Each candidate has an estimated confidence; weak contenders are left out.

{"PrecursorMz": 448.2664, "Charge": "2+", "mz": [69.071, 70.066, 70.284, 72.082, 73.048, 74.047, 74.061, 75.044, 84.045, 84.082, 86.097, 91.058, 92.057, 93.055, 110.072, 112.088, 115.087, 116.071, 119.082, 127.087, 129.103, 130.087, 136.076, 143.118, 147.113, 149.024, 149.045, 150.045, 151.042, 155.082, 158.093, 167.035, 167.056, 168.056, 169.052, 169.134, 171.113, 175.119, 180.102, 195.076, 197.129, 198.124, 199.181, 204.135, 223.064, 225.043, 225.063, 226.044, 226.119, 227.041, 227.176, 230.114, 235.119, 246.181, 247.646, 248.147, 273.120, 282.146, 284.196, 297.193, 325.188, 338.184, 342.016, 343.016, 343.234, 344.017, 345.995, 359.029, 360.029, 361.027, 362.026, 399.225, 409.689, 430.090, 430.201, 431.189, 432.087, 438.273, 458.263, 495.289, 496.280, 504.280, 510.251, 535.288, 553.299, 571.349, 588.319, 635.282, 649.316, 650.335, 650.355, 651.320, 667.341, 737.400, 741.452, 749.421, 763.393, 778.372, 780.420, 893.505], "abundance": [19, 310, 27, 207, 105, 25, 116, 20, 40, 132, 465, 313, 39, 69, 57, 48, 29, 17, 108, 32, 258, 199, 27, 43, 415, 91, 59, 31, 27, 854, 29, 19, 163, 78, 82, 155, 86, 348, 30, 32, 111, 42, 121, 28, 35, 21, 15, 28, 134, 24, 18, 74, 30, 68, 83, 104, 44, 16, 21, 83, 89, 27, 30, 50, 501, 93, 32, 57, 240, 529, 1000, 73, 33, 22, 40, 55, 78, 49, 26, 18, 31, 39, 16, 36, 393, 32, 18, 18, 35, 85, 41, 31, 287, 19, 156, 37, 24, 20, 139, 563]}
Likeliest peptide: TIKDYKK - 30% or TLKDYKK - 30%
Leucine and isoleucine cannot be told apart here.
Marked peaks (top candidate): b3 = 343.234, immonium L/I = 86.097, y1 = 147.113, y4 = 553.299, y1-H2O = 129.103, y1-NH3 = 130.087, immonium K-NH3 = 84.082, a1 = 74.061, b2-H2O = 197.129, y3 = 438.273, b6 = 749.421, y4-H2O = 535.288, immonium Y = 136.076, b4 = 458.263

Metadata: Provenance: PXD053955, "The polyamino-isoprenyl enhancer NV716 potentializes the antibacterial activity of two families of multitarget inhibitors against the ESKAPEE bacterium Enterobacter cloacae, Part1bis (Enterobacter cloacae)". The sample was prepared from Enterobacter cloacae. Experimental condition: strain: ATCC 23355; material: cell lysate; extract: streptavidin enrichment of click-labelled proteins. Digested with trypsin. Source instrument: Q Exactive Plus. Multiply charged fragments may be listed at their singly charged m/z, since the data were charge-deconvoluted.